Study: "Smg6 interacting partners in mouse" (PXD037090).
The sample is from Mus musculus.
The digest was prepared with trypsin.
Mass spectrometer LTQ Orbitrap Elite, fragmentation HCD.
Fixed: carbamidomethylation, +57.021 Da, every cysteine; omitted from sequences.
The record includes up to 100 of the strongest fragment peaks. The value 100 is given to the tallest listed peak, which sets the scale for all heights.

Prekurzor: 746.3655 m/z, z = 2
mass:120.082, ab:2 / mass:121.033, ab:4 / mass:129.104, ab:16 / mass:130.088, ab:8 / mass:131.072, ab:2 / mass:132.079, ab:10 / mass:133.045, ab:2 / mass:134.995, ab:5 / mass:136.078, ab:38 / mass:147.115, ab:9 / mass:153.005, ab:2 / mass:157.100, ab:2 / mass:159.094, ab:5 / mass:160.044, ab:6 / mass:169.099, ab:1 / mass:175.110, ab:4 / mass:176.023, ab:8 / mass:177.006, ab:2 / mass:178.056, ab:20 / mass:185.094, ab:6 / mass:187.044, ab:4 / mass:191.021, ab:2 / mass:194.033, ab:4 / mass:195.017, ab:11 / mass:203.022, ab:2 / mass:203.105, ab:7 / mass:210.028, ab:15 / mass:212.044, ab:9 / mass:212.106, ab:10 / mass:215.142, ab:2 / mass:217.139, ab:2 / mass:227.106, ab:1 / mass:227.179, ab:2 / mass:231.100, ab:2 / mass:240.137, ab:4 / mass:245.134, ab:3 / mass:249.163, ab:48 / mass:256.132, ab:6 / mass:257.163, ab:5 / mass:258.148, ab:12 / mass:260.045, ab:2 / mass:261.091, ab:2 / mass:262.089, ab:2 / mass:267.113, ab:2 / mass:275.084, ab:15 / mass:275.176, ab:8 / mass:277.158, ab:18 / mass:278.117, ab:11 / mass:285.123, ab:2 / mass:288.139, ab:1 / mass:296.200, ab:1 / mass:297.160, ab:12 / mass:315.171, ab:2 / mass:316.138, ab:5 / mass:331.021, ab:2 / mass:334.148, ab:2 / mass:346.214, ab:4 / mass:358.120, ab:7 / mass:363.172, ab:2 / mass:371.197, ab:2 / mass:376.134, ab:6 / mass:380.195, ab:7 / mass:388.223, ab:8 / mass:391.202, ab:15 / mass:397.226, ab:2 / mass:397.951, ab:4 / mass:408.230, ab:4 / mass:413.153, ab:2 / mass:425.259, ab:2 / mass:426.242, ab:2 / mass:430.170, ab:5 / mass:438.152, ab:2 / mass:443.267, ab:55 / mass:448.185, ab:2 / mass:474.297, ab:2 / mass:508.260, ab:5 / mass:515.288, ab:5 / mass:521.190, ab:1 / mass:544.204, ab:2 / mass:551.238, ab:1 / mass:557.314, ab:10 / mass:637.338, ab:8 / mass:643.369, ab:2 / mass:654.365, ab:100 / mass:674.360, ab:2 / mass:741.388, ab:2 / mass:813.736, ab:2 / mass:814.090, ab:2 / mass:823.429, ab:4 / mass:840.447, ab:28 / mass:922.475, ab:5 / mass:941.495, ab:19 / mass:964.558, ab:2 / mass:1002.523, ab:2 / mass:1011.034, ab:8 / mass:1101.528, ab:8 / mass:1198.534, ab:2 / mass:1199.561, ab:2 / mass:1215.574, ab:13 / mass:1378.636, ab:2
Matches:
- IYNCTWPNPAQK, probable, 90%
PTMs: only the fixed ones; Share of listed intensity explained: 68%; Measured neutral mass: 1490.716 Da
Peaks accounted for:
* 129.104 = y1-H2O
* 130.088 = y1-NH3
* 133.045 = immonium C(cam)
* 136.078 = immonium Y
* 147.115 = y1
* 159.094 = immonium W
* 169.099 = int. PA
* 212.106 = int. PN
* 249.163 = a2
* 257.163 = y2-H2O
* 258.148 = y2-NH3
* 262.089 = int. CT
* 275.084 = int. NC
* 275.176 = y2
* 277.158 = b2
* 278.117 = int. YN
* 288.139 = int. TW
* 297.160 = int. PAQ
* 346.214 = y3
* 358.120 = int. NCT-H2O
* 376.134 = int. NCT
* 380.195 = int. PNPA
* 391.202 = b3
* 425.259 = y4-H2O
* 426.242 = y4-NH3
* 438.152 = int. YNC
* 443.267 = y4
* 508.260 = int. PNPAQ
* 551.238 = b4
* 557.314 = y5
* 637.338 = y6-NH3
* 654.365 = y6
* 840.447 = y7
* 941.495 = y8
* 1101.528 = y9
* 1215.574 = y10
* 1378.636 = y11